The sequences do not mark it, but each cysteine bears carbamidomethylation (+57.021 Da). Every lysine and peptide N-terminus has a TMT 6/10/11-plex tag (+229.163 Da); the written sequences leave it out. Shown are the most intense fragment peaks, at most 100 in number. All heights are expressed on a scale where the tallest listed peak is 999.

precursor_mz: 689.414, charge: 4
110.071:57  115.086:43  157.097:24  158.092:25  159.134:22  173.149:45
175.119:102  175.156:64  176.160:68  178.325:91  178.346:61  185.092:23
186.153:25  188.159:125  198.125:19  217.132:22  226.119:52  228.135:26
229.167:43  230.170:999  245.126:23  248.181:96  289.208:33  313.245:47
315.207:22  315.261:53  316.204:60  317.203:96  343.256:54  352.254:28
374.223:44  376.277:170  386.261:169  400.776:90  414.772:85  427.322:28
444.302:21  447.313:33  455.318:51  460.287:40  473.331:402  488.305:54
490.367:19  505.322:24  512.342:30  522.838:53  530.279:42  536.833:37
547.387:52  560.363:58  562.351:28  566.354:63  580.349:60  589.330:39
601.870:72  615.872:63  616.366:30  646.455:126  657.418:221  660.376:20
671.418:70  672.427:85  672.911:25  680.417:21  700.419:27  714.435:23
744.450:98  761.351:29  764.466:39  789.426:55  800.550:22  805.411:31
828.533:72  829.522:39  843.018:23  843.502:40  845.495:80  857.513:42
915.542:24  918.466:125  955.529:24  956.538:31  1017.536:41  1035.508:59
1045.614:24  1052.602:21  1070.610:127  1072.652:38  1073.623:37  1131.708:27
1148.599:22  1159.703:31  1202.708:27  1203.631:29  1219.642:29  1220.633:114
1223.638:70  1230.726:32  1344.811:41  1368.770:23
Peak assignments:
y1 376.277
y2 473.331
y3 560.363
y4 657.418
y5 744.450
y6 845.495
y8 1070.610
y9++ 714.435
y13++ 915.542
b1 317.203
b2 374.223
b4 828.533
b4++ 414.772
b6 1072.652
b6++ 536.833
b7 1159.703
b7++ 580.349
b8 1230.726
b8++ 615.872
b10++ 843.018
b10+++ 562.351
y2-H2O 455.318
y7-NH3 956.538
y8-H2O 1052.602
a1 289.208
int. GPK 512.342
int. PKPFSA 857.513
tag ion 230.170
Leading candidate: SGPKPFSAPKPQTSPSPK - firm
Modified residues: only the fixed ones
Molecular formula: C115[13C]16H212N26[15N]4O33
Matched intensity: 47%
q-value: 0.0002
From protein: Adenylyl cyclase-associated protein 1 (CAP1, Q01518)
Residues: 295-312
Organism: Homo sapiens
Measured neutral mass: 2753.627 Da
Order taken from the database: P3-K4, P11-Q12
Apparently also in the isolation window: ITESEEVVSR (2+, m/z 689.38): y1 175.119, b2 444.302, y4 460.287, y5 589.330, b4 660.376, b5 789.426, y7 805.411, b6 918.466, b7 1017.536, b9 1203.631

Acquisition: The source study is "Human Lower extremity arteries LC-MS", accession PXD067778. Taxonomy: Homo sapiens. Experimental condition: material: lower extremity artery. Cleaved with trypsin. Acquired on TripleTOF 5600 with HCD.